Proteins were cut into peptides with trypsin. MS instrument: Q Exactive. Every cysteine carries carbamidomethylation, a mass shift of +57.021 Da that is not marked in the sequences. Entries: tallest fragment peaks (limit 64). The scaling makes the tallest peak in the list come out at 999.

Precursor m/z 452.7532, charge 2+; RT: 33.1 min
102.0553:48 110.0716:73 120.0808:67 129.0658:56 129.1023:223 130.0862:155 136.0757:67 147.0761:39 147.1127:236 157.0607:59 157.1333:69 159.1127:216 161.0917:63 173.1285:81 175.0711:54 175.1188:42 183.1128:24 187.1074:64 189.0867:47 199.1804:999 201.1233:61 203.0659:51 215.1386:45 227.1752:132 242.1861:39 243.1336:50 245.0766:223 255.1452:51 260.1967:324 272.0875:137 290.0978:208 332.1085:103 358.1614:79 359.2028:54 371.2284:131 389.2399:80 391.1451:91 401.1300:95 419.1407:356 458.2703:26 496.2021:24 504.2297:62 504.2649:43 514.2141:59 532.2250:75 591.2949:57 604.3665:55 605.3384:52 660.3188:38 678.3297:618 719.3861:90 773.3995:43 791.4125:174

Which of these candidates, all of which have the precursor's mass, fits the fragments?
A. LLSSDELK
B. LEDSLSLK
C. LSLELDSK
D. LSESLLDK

Answer: A, LLSSDELK.

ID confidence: 99%
Fragment assignments:
immonium E 102.0553
y1-H2O 129.1023
y1-NH3 130.0862
internal SS-CO 147.0761
y1 147.1127
internal SS-H2O 157.0607
internal LS-CO 173.1285
internal SS 175.0711
internal LS-H2O 183.1128
a2 199.1804
internal LS 201.1233
internal SD 203.0659
internal EL-CO 215.1386
b2 227.1752
y2-H2O 242.1861
internal EL 243.1336
internal DE 245.0766
y2 260.1967
internal SSD-H2O 272.0875
internal SSD 290.0978
internal SDE 332.1085
internal DEL 358.1614
y3-H2O 371.2284
y3 389.2399
internal SSDE 419.1407
y4 504.2649
y5 591.2949
y6-H2O 660.3188
y6 678.3297
y7-H2O 773.3995
y7 791.4125